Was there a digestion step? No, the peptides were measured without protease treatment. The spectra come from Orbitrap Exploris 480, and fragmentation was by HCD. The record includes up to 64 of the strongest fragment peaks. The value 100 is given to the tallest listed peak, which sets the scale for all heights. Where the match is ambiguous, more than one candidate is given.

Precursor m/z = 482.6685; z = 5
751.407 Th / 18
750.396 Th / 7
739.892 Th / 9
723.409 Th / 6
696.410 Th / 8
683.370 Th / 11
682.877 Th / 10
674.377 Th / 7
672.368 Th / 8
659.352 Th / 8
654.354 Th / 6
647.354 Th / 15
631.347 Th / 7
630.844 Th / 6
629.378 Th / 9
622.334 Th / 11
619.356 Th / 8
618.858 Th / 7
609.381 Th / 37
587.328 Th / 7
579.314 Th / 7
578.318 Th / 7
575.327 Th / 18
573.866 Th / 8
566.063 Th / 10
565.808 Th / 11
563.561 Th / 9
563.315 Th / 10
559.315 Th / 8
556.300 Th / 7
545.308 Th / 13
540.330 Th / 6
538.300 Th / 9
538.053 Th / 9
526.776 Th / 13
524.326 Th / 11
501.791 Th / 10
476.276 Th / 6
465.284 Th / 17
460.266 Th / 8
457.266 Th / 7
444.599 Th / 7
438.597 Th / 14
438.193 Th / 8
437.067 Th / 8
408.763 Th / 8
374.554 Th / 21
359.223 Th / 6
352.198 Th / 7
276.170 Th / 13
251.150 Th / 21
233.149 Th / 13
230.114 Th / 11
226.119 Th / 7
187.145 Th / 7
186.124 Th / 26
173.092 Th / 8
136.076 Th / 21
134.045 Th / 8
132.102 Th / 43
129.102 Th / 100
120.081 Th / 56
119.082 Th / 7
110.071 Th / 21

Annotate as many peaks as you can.
y1 +I 132.102, y2 +T 233.149, y11++ 587.328, y12++ +S 630.844, b2 +FK 276.170, b6++ 359.223, b7++ +V 408.763, b9++ +GE 501.791, b10++ +F 575.327, b12++ +SG 647.354, b13++ +A 682.877, b14++ +N 739.892, b16+++ +KE 579.314, y8-H2O++ 457.266, y11-H2O++ 578.318, y12-NH3++ 622.334, imm. F 120.081, y12++ iso1 631.347

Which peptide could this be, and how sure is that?
FKKGQKVGEFSGANKEKLEATI, 0.99

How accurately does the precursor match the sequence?
The mass error is -0.1 ppm, as the calculated m/z is 482.6685.

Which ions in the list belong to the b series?
b2, b6, b7, b9, b10, b12, b13, b14 and b16.

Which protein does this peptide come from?
Thioredoxin (TXN, P10599, Homo sapiens), residues 80 to 101.

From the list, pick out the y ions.
y1, y2, y11 and y12.